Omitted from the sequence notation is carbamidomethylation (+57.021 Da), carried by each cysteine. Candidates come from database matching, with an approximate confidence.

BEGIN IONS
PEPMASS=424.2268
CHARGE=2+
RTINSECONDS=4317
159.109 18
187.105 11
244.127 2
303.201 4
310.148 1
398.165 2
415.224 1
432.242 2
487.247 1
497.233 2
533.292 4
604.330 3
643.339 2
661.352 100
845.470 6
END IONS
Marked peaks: a2 = 159.109; b2 = 187.105; b3 = 244.127; y3 = 303.201; precursor-18^2 = 415.224; y4 = 432.242; y5 = 533.292; y6 = 604.330; y7-18 = 643.339; y7 = 661.352
Candidate peptides:
1) SVGATEGVK - 99%
Modifications: none; Elemental formula: C35H62N10O14; Monoisotopic mass: 846.4447 Da; Matched intensity: 92%; Taxon: Helicobacter pylori; Measured neutral mass: 846.439 Da; Residues the ladder does not order: S1-V2, G7-K9

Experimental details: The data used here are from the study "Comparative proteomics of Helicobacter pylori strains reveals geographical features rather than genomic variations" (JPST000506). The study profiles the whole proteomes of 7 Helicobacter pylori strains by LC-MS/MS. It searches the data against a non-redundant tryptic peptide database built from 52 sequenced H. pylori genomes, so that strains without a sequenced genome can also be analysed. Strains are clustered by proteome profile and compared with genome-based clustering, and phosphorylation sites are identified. Experimental condition: organism: Helicobacter pylori. The digest was prepared with trypsin.